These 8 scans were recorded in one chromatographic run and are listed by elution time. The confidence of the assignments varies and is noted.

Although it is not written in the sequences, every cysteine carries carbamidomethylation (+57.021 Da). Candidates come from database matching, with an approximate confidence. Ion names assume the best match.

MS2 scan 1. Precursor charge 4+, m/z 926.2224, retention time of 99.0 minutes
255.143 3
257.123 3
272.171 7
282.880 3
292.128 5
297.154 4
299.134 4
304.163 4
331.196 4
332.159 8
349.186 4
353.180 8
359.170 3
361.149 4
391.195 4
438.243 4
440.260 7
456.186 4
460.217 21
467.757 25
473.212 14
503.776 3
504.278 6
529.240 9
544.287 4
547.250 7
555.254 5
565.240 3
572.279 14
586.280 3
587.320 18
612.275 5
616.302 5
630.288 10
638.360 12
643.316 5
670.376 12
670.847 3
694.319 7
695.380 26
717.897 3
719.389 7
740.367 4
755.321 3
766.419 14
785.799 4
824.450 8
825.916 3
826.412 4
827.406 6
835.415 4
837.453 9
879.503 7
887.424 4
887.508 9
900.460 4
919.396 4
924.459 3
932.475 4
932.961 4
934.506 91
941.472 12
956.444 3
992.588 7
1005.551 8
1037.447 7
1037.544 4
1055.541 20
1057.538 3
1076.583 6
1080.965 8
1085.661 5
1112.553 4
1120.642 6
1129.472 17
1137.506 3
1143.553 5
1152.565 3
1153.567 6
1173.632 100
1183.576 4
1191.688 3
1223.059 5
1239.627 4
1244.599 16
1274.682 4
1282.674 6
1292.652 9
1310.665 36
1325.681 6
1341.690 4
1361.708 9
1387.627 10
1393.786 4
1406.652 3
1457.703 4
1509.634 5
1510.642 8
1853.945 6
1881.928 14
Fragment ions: 272.171 y2+; 440.260 y4+; 638.360 y6+; 695.380 y7+; 766.419 y8+; 837.453 y9+; 934.506 y10+; 467.757 y10++; 1005.551 y11+; 1076.583 y12+; 1173.632 y13+; 587.320 y13++; 1274.682 y14+; 1361.708 y15+; 586.280 b5+; 1055.541 b9+; 1239.627 b11+; 1310.665 b12+; 1881.928 b17+; 941.472 b17++; 255.143 y2-NH3+; 353.180 b3-H2O+; 1292.652 b12-H2O+; 825.916 b15-H2O++; 932.475 b17-H2O++; 932.961 b17-NH3++; 1282.674 a12+; 1853.945 a17+; 257.123 internal QQ; 292.128 internal YQ; 297.154 internal PAAG; 332.159 internal PAY; 359.170 internal PNF; 460.217 internal PAYQ; 473.212 internal PNFN; 547.250 internal PAYQS; 572.279 internal PNFNV; 826.412 b15-H2O++ isotope
Likeliest peptide: ELQQSIAREPSAPNFNVPAYQSTPAAPAAGPTPAPR - fairly confident, 90%

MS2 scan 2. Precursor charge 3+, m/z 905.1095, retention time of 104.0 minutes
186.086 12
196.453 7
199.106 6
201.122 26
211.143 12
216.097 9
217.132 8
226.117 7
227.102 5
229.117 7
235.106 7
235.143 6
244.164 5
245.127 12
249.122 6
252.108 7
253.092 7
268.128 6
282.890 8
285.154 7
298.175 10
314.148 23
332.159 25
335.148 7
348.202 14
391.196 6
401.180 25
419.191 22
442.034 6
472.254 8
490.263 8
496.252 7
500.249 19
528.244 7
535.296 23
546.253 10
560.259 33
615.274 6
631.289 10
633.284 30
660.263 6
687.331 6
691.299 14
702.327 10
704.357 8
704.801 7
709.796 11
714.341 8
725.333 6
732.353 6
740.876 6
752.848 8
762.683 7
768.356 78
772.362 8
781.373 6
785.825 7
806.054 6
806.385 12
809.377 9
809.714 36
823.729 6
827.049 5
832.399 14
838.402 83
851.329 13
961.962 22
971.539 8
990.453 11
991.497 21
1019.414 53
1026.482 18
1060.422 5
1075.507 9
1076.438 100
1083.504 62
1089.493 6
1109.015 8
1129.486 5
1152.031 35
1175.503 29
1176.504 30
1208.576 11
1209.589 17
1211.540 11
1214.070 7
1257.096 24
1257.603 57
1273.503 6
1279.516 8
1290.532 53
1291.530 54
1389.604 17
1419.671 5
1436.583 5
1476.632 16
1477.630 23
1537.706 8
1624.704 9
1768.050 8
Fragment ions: 535.296 y4+; 991.497 y8+; 496.252 y8++; 1537.706 y13+; 961.962 y16++; 1026.482 y17++; 1083.504 y18++; 1152.031 y19++; 1208.576 y20++; 806.054 y20+++; 1257.096 y21++; 201.122 b2+; 298.175 b3+; 838.402 y14-H2O++; 348.202 internal PLH; 806.385 y20+++ isotope; 1257.603 y21++ isotope
Likeliest peptide: SIPLHNETQRPCTSTPMIDNFVR - fairly confident, 90%

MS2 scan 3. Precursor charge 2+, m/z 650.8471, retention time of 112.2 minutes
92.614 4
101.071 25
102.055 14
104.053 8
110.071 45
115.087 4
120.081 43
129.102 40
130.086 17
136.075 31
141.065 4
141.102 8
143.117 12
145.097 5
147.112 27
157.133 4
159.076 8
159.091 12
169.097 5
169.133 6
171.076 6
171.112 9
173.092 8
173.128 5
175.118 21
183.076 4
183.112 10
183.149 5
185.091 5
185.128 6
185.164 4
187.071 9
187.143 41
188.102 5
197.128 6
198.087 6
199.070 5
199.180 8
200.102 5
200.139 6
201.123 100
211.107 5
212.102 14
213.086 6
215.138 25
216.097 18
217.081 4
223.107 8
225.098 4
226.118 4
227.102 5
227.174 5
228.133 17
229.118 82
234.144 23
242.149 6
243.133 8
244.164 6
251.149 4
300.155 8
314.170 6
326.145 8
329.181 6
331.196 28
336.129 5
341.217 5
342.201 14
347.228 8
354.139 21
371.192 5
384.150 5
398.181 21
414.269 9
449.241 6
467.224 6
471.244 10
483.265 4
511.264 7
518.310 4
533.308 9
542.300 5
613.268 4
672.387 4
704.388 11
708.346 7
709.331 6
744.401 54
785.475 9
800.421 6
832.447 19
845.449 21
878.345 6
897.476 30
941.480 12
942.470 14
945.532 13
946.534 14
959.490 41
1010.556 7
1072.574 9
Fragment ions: 147.112 y1+; 234.144 y2+; 347.228 y3+; 533.308 y4+; 744.401 y6+; 845.449 y7+; 959.490 y8+; 1072.574 y9+; 229.118 b2+; 342.201 b3+; 129.102 y1-H2O+; 130.086 y1-NH3+; 941.480 y8-H2O+; 942.470 y8-NH3+; 471.244 y8-H2O++; 211.107 b2-H2O+; 201.123 a2+; 329.181 internal INT; 341.217 internal LIN; 398.181 internal PNW; 511.264 internal PNWI; 159.091 imm. W
Likeliest peptide: DLINTPNWISK - confident, 99%

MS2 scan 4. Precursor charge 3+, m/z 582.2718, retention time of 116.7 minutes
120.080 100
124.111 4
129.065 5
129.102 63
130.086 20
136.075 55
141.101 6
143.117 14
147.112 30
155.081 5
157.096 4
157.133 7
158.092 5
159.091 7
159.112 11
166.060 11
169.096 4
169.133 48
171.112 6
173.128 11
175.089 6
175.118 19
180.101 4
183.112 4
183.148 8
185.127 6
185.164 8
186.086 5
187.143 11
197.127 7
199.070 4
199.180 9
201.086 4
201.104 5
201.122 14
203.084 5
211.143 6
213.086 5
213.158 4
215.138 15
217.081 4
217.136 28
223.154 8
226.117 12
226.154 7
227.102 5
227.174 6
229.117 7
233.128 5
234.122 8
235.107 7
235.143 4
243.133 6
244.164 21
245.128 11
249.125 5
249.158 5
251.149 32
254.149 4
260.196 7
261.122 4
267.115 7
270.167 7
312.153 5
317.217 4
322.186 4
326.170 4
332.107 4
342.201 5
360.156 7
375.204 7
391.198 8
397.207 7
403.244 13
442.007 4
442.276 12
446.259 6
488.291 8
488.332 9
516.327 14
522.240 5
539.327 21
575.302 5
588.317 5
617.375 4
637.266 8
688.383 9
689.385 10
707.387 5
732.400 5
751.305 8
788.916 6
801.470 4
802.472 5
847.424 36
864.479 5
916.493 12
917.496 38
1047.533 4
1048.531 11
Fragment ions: 147.112 y1+; 244.164 y2+; 375.204 y3+; 522.240 y4+; 637.266 y5+; 751.305 y6+; 403.244 b3+; 516.327 b4+; 617.375 b5+; 732.400 b6+; 847.424 b7+; 129.102 y1-H2O+; 130.086 y1-NH3+; 226.154 y2-H2O+; 120.080 b2-NH3++; 488.332 a4+; 332.107 internal TDD
Likeliest peptide: RVFITDDFNDM[Oxidation]MPK - tentative, 55%; else RVFITDDFNDMM[Oxidation]PK - tentative, 40%
Too few site-determining ions to place the modification firmly.

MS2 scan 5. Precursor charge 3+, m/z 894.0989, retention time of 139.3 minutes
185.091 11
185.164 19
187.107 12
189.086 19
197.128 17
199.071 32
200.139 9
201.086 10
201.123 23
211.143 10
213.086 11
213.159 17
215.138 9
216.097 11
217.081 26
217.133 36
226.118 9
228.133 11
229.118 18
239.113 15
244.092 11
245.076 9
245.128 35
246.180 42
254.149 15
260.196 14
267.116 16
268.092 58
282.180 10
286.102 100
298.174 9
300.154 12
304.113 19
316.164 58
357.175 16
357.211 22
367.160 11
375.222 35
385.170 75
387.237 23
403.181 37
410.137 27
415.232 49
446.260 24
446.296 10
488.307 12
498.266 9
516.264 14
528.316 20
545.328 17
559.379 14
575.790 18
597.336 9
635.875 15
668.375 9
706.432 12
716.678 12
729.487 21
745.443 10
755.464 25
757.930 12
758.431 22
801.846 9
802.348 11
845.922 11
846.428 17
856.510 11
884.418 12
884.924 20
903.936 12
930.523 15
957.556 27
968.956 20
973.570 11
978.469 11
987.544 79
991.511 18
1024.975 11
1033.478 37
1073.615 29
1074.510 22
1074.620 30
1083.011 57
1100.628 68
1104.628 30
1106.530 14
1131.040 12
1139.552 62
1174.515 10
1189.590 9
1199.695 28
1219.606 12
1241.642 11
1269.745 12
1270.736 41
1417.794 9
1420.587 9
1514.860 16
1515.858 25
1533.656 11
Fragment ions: 246.180 y2+; 375.222 y3+; 446.260 y4+; 545.328 y5+; 745.443 y7+; 991.511 y9+; 1106.530 y10+; 845.922 y15++; 968.956 y17++; 1033.478 y18++; 1083.011 y19++; 1139.552 y20++; 217.081 b2+; 304.113 b3+; 403.181 b4+; 516.264 b5+; 357.211 y3-H2O+; 1131.040 y20-NH3++; 199.071 b2-H2O+; 286.102 b3-H2O+; 385.170 b4-H2O+; 189.086 a2+; 300.154 internal VAE; 846.428 y15++ isotope
Likeliest peptide: DTSVIVEMDNSRNLDMDSIVAEVK - confident, 99%
Probably mixed in: ASIPFAVIGSNQLIEVK, 2+, precursor 893.51. Ions: 488.307 y4+; 930.523 y8+; 987.544 y9+; 1100.628 y10+; 1199.695 y11+; 1270.736 y12+; 1417.794 y13+; 1514.860 y14+

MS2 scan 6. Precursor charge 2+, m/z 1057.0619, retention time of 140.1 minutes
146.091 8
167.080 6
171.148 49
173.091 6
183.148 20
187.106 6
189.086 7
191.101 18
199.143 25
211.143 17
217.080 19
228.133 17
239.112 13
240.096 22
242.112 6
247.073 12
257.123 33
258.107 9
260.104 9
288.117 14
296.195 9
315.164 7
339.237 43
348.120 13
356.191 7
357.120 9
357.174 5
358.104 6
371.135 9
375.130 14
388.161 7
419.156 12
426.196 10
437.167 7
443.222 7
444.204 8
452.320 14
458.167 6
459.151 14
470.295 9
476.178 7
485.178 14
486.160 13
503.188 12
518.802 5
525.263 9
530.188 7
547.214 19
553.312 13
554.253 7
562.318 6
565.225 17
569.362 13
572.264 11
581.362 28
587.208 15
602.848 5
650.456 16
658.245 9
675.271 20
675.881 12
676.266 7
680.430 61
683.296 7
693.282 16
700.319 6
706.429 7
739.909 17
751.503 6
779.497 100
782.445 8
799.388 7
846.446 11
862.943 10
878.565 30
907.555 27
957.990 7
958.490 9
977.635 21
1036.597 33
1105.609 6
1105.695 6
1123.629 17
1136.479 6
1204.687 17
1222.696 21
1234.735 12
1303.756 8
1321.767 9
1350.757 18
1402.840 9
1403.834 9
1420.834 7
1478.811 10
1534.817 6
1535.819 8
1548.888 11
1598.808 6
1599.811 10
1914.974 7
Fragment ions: 191.101 y2+; 437.167 y4+; 565.225 y5+; 693.282 y6+; 1136.479 y10+; 1914.974 y17+; 957.990 y17++; 199.143 b2+; 296.195 b3+; 650.456 b6+; 779.497 b7+; 878.565 b8+; 977.635 b9+; 1105.695 b10+; 1234.735 b11+; 1321.767 b12+; 1420.834 b13+; 1548.888 b14+; 173.091 y2-H2O+; 288.117 y3-H2O+; 419.156 y4-H2O+; 547.214 y5-H2O+; 675.271 y6-H2O+; 1303.756 b12-H2O+; 171.148 a2+; 751.503 a7+; 315.164 internal SVQ; 339.237 internal PLK; 348.120 internal MDT; 356.191 internal VQQ; 357.174 internal VQE; 375.130 internal QMD; 388.161 internal QQM; 443.222 internal SVQQ; 444.204 internal VQES; 452.320 internal PLKL; 470.295 internal KLEV; 476.178 internal QMDT; 503.188 internal QQMD; 581.362 internal PLKLE; 680.430 internal PLKLEV; 958.490 y17++ isotope
Likeliest peptide: VVPLKLEVVQESVQQMDTA - confident, 99%

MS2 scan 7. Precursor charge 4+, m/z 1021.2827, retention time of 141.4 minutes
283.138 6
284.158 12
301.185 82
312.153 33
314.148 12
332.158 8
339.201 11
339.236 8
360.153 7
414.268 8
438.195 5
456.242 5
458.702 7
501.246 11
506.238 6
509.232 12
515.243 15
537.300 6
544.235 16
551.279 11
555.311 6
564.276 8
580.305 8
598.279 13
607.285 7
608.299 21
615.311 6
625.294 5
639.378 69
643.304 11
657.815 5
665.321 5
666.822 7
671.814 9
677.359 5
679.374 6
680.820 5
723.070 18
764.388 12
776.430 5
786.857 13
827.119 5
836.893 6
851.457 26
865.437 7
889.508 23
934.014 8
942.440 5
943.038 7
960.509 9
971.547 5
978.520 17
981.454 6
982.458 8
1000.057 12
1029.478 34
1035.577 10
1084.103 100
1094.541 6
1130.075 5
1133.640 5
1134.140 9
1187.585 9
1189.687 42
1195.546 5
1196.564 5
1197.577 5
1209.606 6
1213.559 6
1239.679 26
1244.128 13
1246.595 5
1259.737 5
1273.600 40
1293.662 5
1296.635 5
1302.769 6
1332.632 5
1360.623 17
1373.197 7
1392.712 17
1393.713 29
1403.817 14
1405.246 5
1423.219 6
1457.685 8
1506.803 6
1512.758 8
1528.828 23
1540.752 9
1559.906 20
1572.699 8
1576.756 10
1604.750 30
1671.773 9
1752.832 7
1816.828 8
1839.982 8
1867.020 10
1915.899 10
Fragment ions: 301.185 y3+; 414.268 y4+; 639.378 y6+; 851.457 y8+; 1189.687 y11+; 1302.769 y12+; 1403.817 y13+; 1559.906 y15+; 943.038 y18++; 971.547 y19++; 1000.057 y20++; 1035.577 y21++; 1084.103 y22++; 723.070 y22+++; 1133.640 y23++; 1239.679 y25++; 1405.246 y28++; 1273.600 b11+; 1457.685 b13+; 1604.750 b14+; 1816.828 b16+; 1915.899 b17+; 1293.662 b37+++; 284.158 y3-NH3+; 1209.606 b11-CH4SO+; 1540.752 b14-CH4SO+; 1752.832 b16-CH4SO+; 1576.756 a14+; 283.138 internal PAGG; 312.153 internal PDV; 314.148 internal PSF-H2O; 332.158 internal PSF; 339.201 internal PQI; 339.236 internal PLK; 360.153 internal FPD; 438.195 internal PDPQ; 509.232 internal PAGGPE; 544.235 internal PSFPD; 551.279 internal PDPQI; 643.304 internal PM[Oxidation]TLPS; 1134.140 y23++ isotope
Likeliest peptide: MLPAMDRPM[Oxidation]TLPSFPDVPAGGPEVGVTLPLKPDPQIPGK - tentative, 50%; else MLPAM[Oxidation]DRPMTLPSFPDVPAGGPEVGVTLPLKPDPQIPGK - doubtful, 25%; else M[Oxidation]LPAMDRPMTLPSFPDVPAGGPEVGVTLPLKPDPQIPGK - doubtful, 15%
Too few site-determining ions to place the modification firmly.
Probably mixed in: TLTGTVIDSGDGVTHVIPVAEGYVIGSCIK, 3+, precursor 1020.19. Ions: 564.276 y5+; 677.359 y6+; 776.430 y7+; 1392.712 y13+

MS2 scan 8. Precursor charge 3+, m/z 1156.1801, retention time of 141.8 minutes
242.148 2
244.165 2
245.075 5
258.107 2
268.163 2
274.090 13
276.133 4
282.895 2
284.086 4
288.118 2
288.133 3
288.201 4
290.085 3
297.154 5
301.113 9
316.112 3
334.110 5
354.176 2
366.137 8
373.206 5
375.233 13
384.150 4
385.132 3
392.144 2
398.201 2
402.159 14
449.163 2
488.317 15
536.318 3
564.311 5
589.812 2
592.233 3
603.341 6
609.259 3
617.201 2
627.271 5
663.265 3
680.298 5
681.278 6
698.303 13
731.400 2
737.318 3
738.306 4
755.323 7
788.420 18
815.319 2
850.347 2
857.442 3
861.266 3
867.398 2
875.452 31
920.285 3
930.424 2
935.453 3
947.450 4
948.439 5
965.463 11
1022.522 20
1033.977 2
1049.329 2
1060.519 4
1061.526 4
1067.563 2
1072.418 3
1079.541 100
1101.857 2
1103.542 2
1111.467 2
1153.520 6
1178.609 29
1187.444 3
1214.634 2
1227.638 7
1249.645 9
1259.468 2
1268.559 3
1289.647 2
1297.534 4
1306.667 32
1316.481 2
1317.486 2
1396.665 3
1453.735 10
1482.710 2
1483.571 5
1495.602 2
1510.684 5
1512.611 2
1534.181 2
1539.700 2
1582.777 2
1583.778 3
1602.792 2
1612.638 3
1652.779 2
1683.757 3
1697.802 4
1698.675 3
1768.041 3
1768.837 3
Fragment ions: 288.201 y2+; 375.233 y3+; 488.317 y4+; 603.341 y5+; 731.400 y6+; 788.420 y7+; 875.452 y8+; 1022.522 y9+; 1079.541 y10+; 1178.609 y11+; 589.812 y11++; 1249.645 y12+; 1306.667 y13+; 1453.735 y14+; 1582.777 y15+; 1697.802 y16+; 1768.837 y17+; 301.113 b3+; 402.159 b4+; 627.271 b6+; 698.303 b7+; 755.323 b8+; 965.463 b10+; 1153.520 b12+; 1268.559 b13+; 1512.611 b15+; 1698.675 b17+; 857.442 y8-H2O+; 1061.526 y10-H2O+; 1289.647 y13-NH3+; 284.086 b3-NH3+; 384.150 b4-H2O+; 385.132 b4-NH3+; 609.259 b6-H2O+; 680.298 b7-H2O+; 681.278 b7-NH3+; 737.318 b8-H2O+; 738.306 b8-NH3+; 947.450 b10-H2O+; 948.439 b10-NH3+; 1495.602 b15-NH3+; 245.075 internal DE; 258.107 internal GEA; 268.163 internal GPI; 276.133 internal FGA; 288.118 internal GET; 297.154 internal PQA; 316.112 internal EAD; 354.176 internal PQAG; 392.144 internal DEF; 398.201 internal TPQA; 449.163 internal DEFG; 564.311 internal PQAGPI; 1583.778 y15+ isotope
Likeliest peptide: NGETPQAGPIGMDEDGEADEFGAVGFSGQDLSLR - confident, 99%

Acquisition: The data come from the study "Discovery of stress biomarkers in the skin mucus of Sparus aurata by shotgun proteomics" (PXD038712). The sample derives from Sparus aurata. The digest was prepared with trypsin. Instrument of acquisition: Q Exactive.